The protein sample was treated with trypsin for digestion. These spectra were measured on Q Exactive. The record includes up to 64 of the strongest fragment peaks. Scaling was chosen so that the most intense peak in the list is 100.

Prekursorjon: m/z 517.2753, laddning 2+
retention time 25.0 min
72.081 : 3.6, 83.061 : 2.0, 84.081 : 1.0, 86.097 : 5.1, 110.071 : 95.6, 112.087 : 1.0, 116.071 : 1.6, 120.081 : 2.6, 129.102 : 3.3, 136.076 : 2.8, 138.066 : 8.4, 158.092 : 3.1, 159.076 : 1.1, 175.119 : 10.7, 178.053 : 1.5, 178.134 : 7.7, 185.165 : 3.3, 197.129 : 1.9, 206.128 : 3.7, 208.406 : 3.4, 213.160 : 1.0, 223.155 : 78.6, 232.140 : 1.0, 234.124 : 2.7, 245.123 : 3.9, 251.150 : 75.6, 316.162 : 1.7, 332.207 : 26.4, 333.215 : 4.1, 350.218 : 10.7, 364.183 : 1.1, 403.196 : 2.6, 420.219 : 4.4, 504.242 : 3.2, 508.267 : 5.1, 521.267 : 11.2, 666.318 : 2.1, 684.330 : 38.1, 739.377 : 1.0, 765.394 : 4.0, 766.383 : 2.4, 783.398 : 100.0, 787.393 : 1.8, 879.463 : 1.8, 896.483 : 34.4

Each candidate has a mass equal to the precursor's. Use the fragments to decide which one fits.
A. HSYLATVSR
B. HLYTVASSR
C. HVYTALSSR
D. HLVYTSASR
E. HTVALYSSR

D.

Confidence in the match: confident
Annotation:
V immonium: 72.081
L/I immonium: 86.097
H immonium: 110.071
R-NH3 immonium: 112.087
Y immonium: 136.076
y1-NH3: 158.092
internal SA: 159.076
y1: 175.119
internal LV-CO: 185.165
internal LV: 213.160
a2: 223.155
y2-NH3: 245.123
b2: 251.150
y3-NH3: 316.162
b3-H2O: 332.207
b3: 350.218
internal VYT: 364.183
y4-NH3: 403.196
y4: 420.219
y5-NH3: 504.242
precursor-H2O++: 508.267
y5: 521.267
y6-H2O: 666.318
y6: 684.330
y7-H2O: 765.394
y7: 783.398
y8-NH3: 879.463
y8: 896.483